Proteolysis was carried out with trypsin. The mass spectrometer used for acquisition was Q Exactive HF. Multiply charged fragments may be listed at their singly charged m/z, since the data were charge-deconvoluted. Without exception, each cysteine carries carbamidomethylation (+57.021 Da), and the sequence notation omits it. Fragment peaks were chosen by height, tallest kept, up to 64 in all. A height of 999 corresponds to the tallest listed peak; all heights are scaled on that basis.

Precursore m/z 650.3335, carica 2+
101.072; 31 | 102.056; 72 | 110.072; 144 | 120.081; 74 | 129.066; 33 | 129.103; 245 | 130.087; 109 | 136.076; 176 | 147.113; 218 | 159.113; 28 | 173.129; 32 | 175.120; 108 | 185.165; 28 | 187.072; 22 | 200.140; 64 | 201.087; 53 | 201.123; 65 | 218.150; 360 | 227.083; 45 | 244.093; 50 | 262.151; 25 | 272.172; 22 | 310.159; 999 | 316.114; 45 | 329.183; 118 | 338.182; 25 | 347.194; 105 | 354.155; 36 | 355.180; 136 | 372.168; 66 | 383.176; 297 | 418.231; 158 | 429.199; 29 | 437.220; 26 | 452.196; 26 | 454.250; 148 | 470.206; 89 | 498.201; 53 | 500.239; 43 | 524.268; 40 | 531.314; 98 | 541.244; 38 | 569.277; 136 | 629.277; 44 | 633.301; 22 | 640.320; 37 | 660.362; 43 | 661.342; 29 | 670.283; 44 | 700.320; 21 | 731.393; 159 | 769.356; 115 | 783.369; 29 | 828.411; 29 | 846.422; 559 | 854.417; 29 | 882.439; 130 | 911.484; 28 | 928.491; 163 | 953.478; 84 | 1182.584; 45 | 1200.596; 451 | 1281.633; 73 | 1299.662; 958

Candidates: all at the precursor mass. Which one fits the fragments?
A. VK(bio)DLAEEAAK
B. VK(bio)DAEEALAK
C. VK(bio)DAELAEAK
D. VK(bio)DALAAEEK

Candidate C. The b and y ions that match come to 9 for A, 11 for B, 15 for C and 8 for D.

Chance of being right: 0.90
Matched peaks: 147.113: y1 +K | 218.150: y2 +A | 347.194: y3 +E | 418.231: y4 +A | 531.314: y5 +L | 660.362: y6 +E | 731.393: y7 +A | 846.422: y8 +D | 1200.596: y9 +K(bio) | 454.250: b2 +VK(bio) | 569.277: b3 +D | 640.320: b4 +A | 769.356: b5 +E | 882.439: b6 +L | 953.478: b7 +A | 129.103: y1-18 | 130.087: y1-17 | 200.140: y2-18 | 201.123: y2-17 | 329.183: y3-18 | 828.411: y8-18 | 1182.584: y9-18 | 437.220: b2-17 | 1299.662: prec | 187.072: internal DA | 201.087: internal AE | 316.114: internal DAE | 429.199: internal DAEL | 470.206: internal K(bio)D | 541.244: internal K(bio)DA | 102.056: imm. E